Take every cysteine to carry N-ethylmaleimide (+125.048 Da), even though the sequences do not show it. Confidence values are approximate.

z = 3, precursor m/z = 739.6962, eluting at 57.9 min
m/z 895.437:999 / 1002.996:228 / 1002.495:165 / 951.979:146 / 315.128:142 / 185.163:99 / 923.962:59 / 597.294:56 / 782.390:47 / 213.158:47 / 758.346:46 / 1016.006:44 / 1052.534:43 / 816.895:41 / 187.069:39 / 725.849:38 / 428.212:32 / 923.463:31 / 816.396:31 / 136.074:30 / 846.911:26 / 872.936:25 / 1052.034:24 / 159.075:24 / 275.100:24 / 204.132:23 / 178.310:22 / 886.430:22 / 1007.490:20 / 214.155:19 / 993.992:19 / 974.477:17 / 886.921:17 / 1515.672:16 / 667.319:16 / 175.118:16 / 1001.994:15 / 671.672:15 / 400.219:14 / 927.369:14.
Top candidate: GEQLPEIENEEDRYGAVIR [90%]
Modifications: none; Chemical formula: C94H149N27O35; Monoisotopic mass: 2216.0709 Da; Intensity explained: 65%; Bonds covered: 7 of 18; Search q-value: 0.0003; Stretches of unproven order: G1-E2, E8-I18
Peak labels:
- 175.118: y1 +R
- 725.849: y12 2+
- 782.390: y13 2+ +I
- 846.911: y14 2+ +E
- 895.437: y15 2+ +P
- 951.979: y16 2+ +L
- 1016.006: y17 2+ +Q
- 187.069: b2 +GE
- 315.128: b3 +Q
- 428.212: b4 +L
- 886.430: y15-H2O 2+
- 886.921: y15-NH3 2+
- 1007.490: y17-NH3 2+
- 159.075: a2
- 400.219: a4
- 185.163: int VI-CO
- 213.158: int VI
- 136.074: Y immonium

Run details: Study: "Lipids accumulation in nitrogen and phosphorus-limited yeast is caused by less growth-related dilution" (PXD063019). Organisms in this study: Yarrowia lipolytica and Rhodotorula toruloides. Conditions of this sample: strain: IFO0880; material: cells; method: label-free data-dependent acquisition, Orbitrap Fusion Lumos. The digestion used trypsin. Peptide fragmentation: HCD.